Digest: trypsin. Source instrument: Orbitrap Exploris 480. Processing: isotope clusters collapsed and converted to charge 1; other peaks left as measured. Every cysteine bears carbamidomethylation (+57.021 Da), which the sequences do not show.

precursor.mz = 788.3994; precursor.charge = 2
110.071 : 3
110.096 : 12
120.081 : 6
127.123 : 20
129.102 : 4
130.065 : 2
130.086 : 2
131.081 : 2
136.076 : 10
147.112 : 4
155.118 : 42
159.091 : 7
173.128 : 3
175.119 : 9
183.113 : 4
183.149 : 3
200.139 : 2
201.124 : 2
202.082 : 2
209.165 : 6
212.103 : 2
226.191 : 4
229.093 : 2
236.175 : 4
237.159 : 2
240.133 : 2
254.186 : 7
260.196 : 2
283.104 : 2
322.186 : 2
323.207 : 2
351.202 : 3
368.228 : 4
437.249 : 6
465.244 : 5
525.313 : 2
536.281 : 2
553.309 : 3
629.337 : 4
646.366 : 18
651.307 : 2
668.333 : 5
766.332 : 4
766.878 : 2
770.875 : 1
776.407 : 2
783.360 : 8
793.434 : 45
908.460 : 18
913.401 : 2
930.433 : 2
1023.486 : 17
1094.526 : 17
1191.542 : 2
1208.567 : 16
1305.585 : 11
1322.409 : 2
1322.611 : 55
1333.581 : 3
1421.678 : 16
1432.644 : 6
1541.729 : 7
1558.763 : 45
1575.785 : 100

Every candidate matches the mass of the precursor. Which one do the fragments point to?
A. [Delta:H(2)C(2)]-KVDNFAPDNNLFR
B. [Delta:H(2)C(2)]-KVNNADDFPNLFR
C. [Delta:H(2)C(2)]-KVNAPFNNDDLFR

B, i.e. [Delta:H(2)C(2)]-KVNNADDFPNLFR. Counting the matched b and y ions gives 6 for A, 17 for B and 8 for C.

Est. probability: 0.90
Annotated peaks: y1+ at 175.119, y2+ at 322.186, y5+ at 646.366, y6+ at 793.434, y7+ at 908.460, y8+ at 1023.486, y9+ at 1094.526, y10+ at 1208.567, y11+ at 1322.611, y12+ at 1421.678, b1+ at 155.118, b2+ at 254.186, b3+ at 368.228, b5+ at 553.309, b6+ at 668.333, b7+ at 783.360, b8+ at 930.433, y5-NH3+ at 629.337, y6-NH3+ at 776.407, y10-NH3+ at 1191.542, y11-NH3+ at 1305.585, b2-H2O+ at 236.175, b2-NH3+ at 237.159, b3-NH3+ at 351.202, b4-NH3+ at 465.244, b5-NH3+ at 536.281, b6-NH3+ at 651.307, b7-NH3+ at 766.332, b8-NH3+ at 913.401, a1+ at 127.123, a2+ at 226.191, a5+ at 525.313, parent+ at 1575.785, int PN at 212.103, int NN at 229.093, imm F at 120.081